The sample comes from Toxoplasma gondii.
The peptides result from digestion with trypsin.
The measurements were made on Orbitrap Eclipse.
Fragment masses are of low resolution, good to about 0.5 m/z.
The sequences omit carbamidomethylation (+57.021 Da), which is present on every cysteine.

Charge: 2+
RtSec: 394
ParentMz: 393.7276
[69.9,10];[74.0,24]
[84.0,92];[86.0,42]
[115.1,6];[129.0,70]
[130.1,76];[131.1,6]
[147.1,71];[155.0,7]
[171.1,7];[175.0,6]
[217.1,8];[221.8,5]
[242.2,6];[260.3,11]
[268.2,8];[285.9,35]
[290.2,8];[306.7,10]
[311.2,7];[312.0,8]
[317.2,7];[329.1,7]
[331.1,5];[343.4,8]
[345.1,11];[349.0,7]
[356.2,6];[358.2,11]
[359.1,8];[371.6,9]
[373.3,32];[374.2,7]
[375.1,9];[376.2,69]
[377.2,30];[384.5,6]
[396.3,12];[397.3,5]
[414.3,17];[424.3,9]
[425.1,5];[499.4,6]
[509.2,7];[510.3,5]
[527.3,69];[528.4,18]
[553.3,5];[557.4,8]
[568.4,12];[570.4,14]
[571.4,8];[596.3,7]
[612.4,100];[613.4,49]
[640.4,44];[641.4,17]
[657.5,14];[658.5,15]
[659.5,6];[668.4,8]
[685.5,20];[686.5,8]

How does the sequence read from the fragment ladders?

Taking the precursor at m/z 393.7276 with its charge of 2+, we get a neutral mass of 785.441 Da.

The y-ion series, read from the C-terminus, with a start of 19.018 (water plus a proton):
y1 147.1: +128.1 = K/Q
y2 260.3: +113.2 = L/I
y3 317.2: +56.9 = G
y4 414.3: +97.1 = P
y5 570.4: +156.1 = R
y6 685.5: +115.1 = D
The gap from the last y ion to the whole peptide (MH+) is 100.9, which corresponds to T

b ladder from the N-terminus, baseline proton = 1.007:
b2 217.1: +216.1 = tentatively D + T, or E + S, order unknown
b3 373.3: +156.2 = R
b5 527.3: +154.0 = tentatively G + P, order unknown
b6 640.4: +113.1 = L/I
Final b -> MH+ less water: 128.0 = K/Q

TDRPGLK, calculated mass 785.440 Da, is the peptide that was matched. The mass differences alone cannot distinguish L from I or K from Q.

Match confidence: confident
Identified fragments:
147.1  y1
260.3  y2
317.2  y3
414.3  y4
570.4  y5
285.9  y5++
685.5  y6
343.4  y6++
217.1  b2
373.3  b3
527.3  b5
640.4  b6
242.2  y2-H2O
396.3  y4-H2O
553.3  y5-NH3
668.4  y6-NH3
356.2  b3-NH3
509.2  b5-H2O
74.0  a1
345.1  a3
499.4  a5
86.0  immonium L/I
374.2  b3 M+1
528.4  b5 M+1
641.4  b6 M+1
686.5  y6 M+1